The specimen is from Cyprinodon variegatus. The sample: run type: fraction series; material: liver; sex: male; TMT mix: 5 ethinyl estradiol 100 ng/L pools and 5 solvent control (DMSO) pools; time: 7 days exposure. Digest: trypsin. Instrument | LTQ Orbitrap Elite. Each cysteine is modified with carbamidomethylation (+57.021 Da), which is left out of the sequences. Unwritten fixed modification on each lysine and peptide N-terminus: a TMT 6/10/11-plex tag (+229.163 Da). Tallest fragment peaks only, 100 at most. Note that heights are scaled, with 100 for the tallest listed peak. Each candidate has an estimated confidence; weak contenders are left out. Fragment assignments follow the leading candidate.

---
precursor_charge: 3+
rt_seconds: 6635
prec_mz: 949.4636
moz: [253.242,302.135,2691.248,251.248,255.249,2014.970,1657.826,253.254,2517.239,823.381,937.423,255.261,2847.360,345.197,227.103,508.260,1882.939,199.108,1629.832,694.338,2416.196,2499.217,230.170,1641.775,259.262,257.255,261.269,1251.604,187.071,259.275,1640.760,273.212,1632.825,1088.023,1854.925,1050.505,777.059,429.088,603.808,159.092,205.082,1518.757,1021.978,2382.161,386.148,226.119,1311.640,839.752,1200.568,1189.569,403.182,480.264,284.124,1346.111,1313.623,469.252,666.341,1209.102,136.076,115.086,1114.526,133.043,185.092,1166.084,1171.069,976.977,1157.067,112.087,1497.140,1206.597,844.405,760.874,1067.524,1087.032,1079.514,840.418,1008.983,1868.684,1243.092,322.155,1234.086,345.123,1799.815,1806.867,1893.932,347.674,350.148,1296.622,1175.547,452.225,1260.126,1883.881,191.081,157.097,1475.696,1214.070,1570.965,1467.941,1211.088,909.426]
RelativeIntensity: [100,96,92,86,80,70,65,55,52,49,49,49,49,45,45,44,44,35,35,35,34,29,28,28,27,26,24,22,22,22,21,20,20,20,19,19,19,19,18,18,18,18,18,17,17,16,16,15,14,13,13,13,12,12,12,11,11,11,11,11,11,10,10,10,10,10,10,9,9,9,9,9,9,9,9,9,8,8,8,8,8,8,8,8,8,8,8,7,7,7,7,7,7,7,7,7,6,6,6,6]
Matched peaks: 205.08 [y_2 +EG], 302.14 [y_3 +P], 403.18 [y_4 +T], 1640.76 [y_16], 1251.60 [y_22^2+], 345.20 [b_1 +D], 508.26 [b_2 +Y], 694.34 [b_3 +W], 823.38 [b_4 +E], 937.42 [b_5 +N], 1050.51 [b_6 +I], 603.81 [b_7^2+ +R], 1518.76 [b_11], 187.07 [y_2-H2O], 284.12 [y_3-H2O], 1243.09 [y_22-NH3^2+], 1657.83 [b_12-NH3], 1882.94 [b_14-NH3], 1021.98 [b_15-NH3^2+], 480.26 [a_2], 666.34 [a_3], 909.43 [a_5], 345.12 [internal CPS], 386.15 [internal PQC], 469.25 [internal PASGR], 112.09 [imm R-NH3], 133.04 [imm C(cam)], 136.08 [imm Y], 159.09 [imm W], 230.17 [whole tag], 1641.78 [y_16 iso1]
Best hit: DYWENIRPASGRPQCPSLSTPEG
Assignment confidence: 99%
Elemental formula: C120[13C]4H189N34[15N]O40S
Theoretical neutral mass: 2845.3656 Da
Bonds covered: 11 of 22
Observed mass: 2845.369 Da
Order not shown by the fragments: P8-G11, R12-S19, E22-G23